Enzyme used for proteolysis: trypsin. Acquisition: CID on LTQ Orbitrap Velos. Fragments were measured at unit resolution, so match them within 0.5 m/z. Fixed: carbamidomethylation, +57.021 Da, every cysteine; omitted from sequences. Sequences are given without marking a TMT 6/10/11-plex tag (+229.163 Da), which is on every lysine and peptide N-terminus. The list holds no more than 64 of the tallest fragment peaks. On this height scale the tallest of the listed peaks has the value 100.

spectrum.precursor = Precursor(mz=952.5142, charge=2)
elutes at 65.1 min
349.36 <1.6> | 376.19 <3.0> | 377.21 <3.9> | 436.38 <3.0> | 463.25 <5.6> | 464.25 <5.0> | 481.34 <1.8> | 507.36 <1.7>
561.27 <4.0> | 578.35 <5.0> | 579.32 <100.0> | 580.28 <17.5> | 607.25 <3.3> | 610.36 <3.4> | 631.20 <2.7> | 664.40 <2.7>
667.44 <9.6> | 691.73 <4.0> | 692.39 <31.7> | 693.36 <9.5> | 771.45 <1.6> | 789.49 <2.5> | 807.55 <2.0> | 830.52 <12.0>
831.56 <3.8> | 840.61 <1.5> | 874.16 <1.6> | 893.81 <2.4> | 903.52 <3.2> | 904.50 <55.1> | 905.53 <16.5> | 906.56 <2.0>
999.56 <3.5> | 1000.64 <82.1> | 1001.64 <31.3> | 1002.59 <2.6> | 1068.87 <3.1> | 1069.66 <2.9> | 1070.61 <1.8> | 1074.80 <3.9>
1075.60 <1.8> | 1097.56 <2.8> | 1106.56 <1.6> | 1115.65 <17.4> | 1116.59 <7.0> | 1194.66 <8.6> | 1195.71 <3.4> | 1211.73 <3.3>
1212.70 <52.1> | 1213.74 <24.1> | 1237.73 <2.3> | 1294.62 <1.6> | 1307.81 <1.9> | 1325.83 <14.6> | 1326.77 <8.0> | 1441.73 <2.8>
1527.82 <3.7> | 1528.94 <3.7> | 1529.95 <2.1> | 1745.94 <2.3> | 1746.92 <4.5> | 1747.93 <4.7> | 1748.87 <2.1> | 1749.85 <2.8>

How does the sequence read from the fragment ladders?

Given a precursor m/z of 952.5142 and a charge of 2+, the neutral mass equals 1903.014 Da.

y ladder (C-terminus first), start = water + proton (19.018):
y1 376.19: +357.17 = K(+229.16)
y3 610.36: +234.17 = a mass that would fit A + Y, or F + S, or H + P, or M(+15.99) + S
y4 667.44: +57.08 = G
y5 830.52: +163.08 = Y
y7 1000.64: +170.12 = a mass that would fit A + V, or G + L/I
y8 1115.65: +115.01 = D
y9 1212.70: +97.05 = P
y10 1325.83: +113.13 = L/I
y12 1527.82: +201.99 = a mass that would fit A + M, or D + S, or T + T
What is left from the last y ion to MH+: 376.20 = F with the terminal +229.16

Take a proton (1.007) as the start and read the b series from the N-terminus:
b1 377.21: +376.20 = F with the terminal +229.16
b3 579.32: +202.11 = a mass that would fit A + M, or D + S, or T + T
b4 692.39: +113.07 = L/I
b5 789.49: +97.10 = P
b6 904.50: +115.01 = D
b8 1074.80: +170.30 = a mass that would fit A + V, or G + L/I
b9 1237.73: +162.93 = Y
b10 1294.62: +56.89 = G
b11 1441.73: +147.11 = F
Step from the last b ion to MH+ less water: 444.28 = a mass that would fit K(+229.16) + S

Joining the ladders at b 1441.73 and y 376.19: 87.11 = S

Sequence with mass gaps: F{202.11}LPD{170.30}YGFSK. L is written for L/I.

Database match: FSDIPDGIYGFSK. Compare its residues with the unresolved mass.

202.11: SD, 202.059 by calculation
170.30: GI, 170.106 by calculation
Whole peptide: calculated 1903.013 Da, measured 1903.014.

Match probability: 99%
Labelled peaks:
349.36 a1
376.19 y1
377.21 b1
436.38 a2
561.27 b3-H2O
579.32 b3
580.28 b3 iso1
610.36 y3
664.40 a4
667.44 y4
692.39 b4
693.36 b4 iso1
771.45 b5-H2O
789.49 b5
830.52 y5
831.56 y5 iso1
904.50 b6
905.53 b6 iso1
1000.64 y7
1001.64 y7 iso1
1074.80 b8
1075.60 b8 iso1
1097.56 y8-H2O
1115.65 y8
1116.59 y8 iso1
1194.66 y9-H2O
1212.70 y9
1213.74 y9 iso1
1237.73 b9
1294.62 b10
1307.81 y10-H2O
1325.83 y10
1326.77 y10 iso1
1441.73 b11
1527.82 y12